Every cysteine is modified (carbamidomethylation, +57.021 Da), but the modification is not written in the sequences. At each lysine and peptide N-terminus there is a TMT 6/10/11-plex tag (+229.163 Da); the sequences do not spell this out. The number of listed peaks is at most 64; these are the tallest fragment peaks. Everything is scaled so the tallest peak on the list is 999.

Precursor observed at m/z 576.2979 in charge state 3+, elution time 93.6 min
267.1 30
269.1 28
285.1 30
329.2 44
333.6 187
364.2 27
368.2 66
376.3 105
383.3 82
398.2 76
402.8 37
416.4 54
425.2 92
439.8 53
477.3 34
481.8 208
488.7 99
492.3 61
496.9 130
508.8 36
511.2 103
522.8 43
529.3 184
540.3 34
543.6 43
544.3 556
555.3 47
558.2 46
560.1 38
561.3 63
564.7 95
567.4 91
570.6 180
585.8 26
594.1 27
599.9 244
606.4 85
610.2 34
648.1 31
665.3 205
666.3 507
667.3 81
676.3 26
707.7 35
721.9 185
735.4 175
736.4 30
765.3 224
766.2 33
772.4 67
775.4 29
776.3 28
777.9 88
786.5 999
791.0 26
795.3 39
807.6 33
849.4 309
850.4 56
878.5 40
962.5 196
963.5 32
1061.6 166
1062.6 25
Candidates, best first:
  VYNENLVHMIEH [near certain, 99%]
Elemental formula: C74[13C]4H120N19[15N]O22S
Calculated mass: 1725.8711 Da
Backbone bonds with an ion: 11 of 11
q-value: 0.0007
Species: Homo sapiens
Termini: one end was not made by the enzyme
Order taken from the database: none
Fragment matches:
267.1 30 y2-H2O
269.1 28 n/a
285.1 30 y2
329.2 44 b1
333.6 187 y5 2+
364.2 27 n/a
368.2 66 n/a
376.3 105 n/a
383.3 82 y6 2+
398.2 76 y3
402.8 37 n/a
416.4 54 n/a
425.2 92 b5 2+
439.8 53 y7 2+
477.3 34 n/a
481.8 208 b6 2+
488.7 99 n/a
492.3 61 b2
496.9 130 y8 2+
508.8 36 n/a
511.2 103 y4-H2O
522.8 43 n/a
529.3 184 y4
540.3 34 n/a
543.6 43 n/a
544.3 556 n/a
555.3 47 n/a
558.2 46 n/a
560.1 38 n/a
561.3 63 y9 2+
564.7 95 n/a
567.4 91 n/a
570.6 180 parent-H2O 3+
585.8 26 n/a
594.1 27 n/a
599.9 244 b8 2+
606.4 85 b3
610.2 34 n/a
648.1 31 n/a
665.3 205 b9 2+
666.3 507 y5
667.3 81 y5 isotope
676.3 26 n/a
707.7 35 n/a
721.9 185 b10 2+
735.4 175 b4
736.4 30 b4 isotope
765.3 224 y6
766.2 33 y6 isotope
772.4 67 n/a
775.4 29 n/a
776.3 28 n/a
777.9 88 n/a
786.5 999 b11 2+
791.0 26 n/a
795.3 39 n/a
807.6 33 n/a
849.4 309 b5
850.4 56 b5 isotope
878.5 40 y7
962.5 196 b6
963.5 32 b6 isotope
1061.6 166 b7
1062.6 25 b7 isotope

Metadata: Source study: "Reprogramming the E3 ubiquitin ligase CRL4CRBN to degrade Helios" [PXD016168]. The material is from Homo sapiens. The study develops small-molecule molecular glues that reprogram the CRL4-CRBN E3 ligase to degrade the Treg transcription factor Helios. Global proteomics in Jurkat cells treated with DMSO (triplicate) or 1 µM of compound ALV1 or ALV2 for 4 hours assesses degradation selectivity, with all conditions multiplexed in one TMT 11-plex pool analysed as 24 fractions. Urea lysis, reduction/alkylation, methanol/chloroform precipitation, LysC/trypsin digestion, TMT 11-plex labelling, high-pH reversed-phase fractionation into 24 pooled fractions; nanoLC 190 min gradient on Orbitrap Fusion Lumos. Recorded for this sample: run type: fraction series; strain: Jurkat; material: cells; health: T-cell acute lymphoblastic leukemia cell line; time: 4 hours; tmt channels: vehicle (DMSO) x3, ALV1 1 µM, ALV2 1 µM; fraction: 6. Proteolysis: trypsin. Spectra were recorded on Orbitrap Fusion Lumos using CID fragmentation. Fragment masses are of low resolution, good to about 0.5 m/z.